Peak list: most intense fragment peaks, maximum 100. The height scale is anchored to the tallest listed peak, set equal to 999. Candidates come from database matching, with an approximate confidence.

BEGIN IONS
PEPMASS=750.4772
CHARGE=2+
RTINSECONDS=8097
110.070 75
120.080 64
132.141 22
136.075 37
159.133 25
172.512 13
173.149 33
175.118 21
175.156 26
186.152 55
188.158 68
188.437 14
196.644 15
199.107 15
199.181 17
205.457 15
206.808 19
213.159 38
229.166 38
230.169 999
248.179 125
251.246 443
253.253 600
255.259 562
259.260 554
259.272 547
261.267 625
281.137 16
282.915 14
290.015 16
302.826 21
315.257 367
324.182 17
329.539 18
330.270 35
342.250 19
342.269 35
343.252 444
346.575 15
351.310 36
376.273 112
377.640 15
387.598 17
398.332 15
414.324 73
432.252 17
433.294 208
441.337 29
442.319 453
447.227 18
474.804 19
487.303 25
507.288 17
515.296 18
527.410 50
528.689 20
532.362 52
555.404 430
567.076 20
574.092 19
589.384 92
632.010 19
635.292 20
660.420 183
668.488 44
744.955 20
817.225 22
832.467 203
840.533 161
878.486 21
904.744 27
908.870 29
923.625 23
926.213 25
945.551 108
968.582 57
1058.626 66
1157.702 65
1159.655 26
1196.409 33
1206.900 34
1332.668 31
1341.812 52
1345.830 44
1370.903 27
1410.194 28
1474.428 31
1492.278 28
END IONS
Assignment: (+229.16)-IVLIGDAGVGK(+229.16)
Posterior probability: 99%
Alternative assignments: none close
PTMs: a TMT 6/10/11-plex tag on the N-terminus and a TMT 6/10/11-plex tag on K11
Elemental formula: C63[13C]8H124N14[15N]2O18
Mass error: -6.0 ppm
Matched intensity: 45%
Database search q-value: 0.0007
From protein: Ras-related protein Rab-43 (MGAL_10B005421, A0A8B6GN73)
Annotated peaks: 230.169 (tag ion), 315.257 (a1), 343.252 (b1), 376.273 (y1), 414.324 (a2), 433.294 (y2), 442.319 (b2), 527.410 (a3), 532.362 (y3), 555.404 (b3), 589.384 (y4), 660.420 (y5), 668.488 (b4), 832.467 (y7), 840.533 (b6), 945.551 (y8), 968.582 (b8), 1058.626 (y9), 1157.702 (y10)

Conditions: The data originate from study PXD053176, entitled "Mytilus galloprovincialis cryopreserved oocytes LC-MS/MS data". This sample is of Mytilus galloprovincialis origin. The sample: material: oocytes; multiplexed conditions: seawater control, DMSO 1.5 M, ethylene glycol 1.5 M, each cryoprotectant with flash freezing or monitored slow freezing; fraction: 7. Proteolytic enzyme: trypsin. The mass spectrometer used for acquisition was LTQ Orbitrap Elite.